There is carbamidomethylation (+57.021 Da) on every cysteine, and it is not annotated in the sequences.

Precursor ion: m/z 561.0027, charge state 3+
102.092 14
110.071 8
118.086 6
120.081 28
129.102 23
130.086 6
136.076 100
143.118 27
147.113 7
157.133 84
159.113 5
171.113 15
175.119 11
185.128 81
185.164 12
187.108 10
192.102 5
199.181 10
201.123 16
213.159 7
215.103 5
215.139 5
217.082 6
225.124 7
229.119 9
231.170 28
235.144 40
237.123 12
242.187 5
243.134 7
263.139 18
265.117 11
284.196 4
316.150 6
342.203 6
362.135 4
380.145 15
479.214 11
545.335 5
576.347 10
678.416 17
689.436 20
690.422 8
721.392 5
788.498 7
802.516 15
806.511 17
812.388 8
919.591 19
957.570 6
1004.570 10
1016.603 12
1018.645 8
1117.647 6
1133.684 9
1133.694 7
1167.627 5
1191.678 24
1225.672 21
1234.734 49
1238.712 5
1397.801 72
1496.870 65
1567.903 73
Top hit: IAVYTDVLKKYGVLV
Reliability: firm
PTMs: none
Monoisotopic mass: 1679.9862 Da
Mass error: +0.0 ppm
Bonds covered: 10 of 14
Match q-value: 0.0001
Residues whose order the peaks leave open: D6-V7, K10-V13
Annotation: 118.086 y1+ | 136.076 imm Y | 143.118 internal AV-CO | 157.133 a2+ | 171.113 internal AV | 185.128 b2+ | 187.108 internal DV-CO | 213.159 y2-H2O+ | 215.103 internal DV | 217.082 internal TD | 231.170 y2+ | 235.144 internal VY-CO | 237.123 internal YT-CO | 242.187 internal LK | 263.139 internal VY | 265.117 internal YT | 284.196 b3+ | 316.150 internal TDV | 362.135 internal YTD-H2O | 380.145 internal YTD | 479.214 internal VYTD | 678.416 y6+ | 806.511 y7+ | 919.591 y8+ | 1133.694 y10+ | 1234.734 y11+ | 1397.801 y12+ | 1496.870 y13+ | 1567.903 y14+

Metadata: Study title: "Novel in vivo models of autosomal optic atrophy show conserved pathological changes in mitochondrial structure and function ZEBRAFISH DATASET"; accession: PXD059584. The origin of the sample is Danio rerio. Conditions of this sample: material: larval heads. The digest was prepared with trypsin. The experiment used Q Exactive as its mass spectrometer. The peak lists were processed by MaxQuant, which moves fragments of known charge to their 1+ m/z.